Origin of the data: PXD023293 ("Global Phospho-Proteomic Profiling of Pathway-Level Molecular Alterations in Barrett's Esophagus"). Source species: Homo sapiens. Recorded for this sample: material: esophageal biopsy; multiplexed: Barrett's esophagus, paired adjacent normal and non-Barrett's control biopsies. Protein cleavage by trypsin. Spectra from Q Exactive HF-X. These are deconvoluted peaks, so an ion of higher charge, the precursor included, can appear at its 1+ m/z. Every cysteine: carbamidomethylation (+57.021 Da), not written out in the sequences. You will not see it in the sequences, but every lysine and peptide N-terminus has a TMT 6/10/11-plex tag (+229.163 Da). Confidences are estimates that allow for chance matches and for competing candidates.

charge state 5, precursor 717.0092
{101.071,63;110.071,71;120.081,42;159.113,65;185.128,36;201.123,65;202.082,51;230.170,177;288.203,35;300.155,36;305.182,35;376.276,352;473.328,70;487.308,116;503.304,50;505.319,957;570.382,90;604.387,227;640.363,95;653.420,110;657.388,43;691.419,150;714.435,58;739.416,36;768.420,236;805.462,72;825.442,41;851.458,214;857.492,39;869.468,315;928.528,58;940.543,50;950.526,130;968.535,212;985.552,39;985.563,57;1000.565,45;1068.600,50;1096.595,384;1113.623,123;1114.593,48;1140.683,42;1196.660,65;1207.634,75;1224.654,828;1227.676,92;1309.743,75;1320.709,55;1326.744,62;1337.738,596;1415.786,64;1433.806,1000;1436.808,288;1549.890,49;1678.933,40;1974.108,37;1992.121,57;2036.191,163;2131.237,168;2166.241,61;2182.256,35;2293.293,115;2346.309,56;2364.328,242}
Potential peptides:
* SVSHQTVQQLVLEKEQALADLNSVEK, probability 99%
PTMs: only the fixed ones
Theoretical neutral mass: 3580.0081 Da
Precursor error: +0.4 ppm
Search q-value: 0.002
Source protein: Transforming acidic coiled-coil-containing protein 2 (TACC2, O95359)
Residues: 2805-2830
Taxon: Homo sapiens
Measured neutral mass: 3580.010 Da
Stretches of unproven order: S1-S3, E15-Q16, L18-L21
Annotation:
101.071: Imm-Q
110.071: Imm-H
185.128: AL internal
201.123: TV internal
202.082: NS internal
230.170: tag ion
300.155: LAD internal
376.276: y1
487.308: y2-H2O
503.304: b3
505.319: y2
604.387: y3
640.363: b4
691.419: y4
768.420: b5
805.462: y5
851.458: b6-H2O
869.468: b6
940.543: a7
950.526: b7-H2O
968.535: b7
1068.600: a8
1096.595: b8
1196.660: a9
1207.634: b9-NH3
1224.654: b9
1309.743: a10
1320.709: b10-NH3
1337.738: b10
1436.808: b11
1549.890: b12
1678.933: b13
2036.191: b14
2293.293: b16
2346.309: b17-H2O
2364.328: b17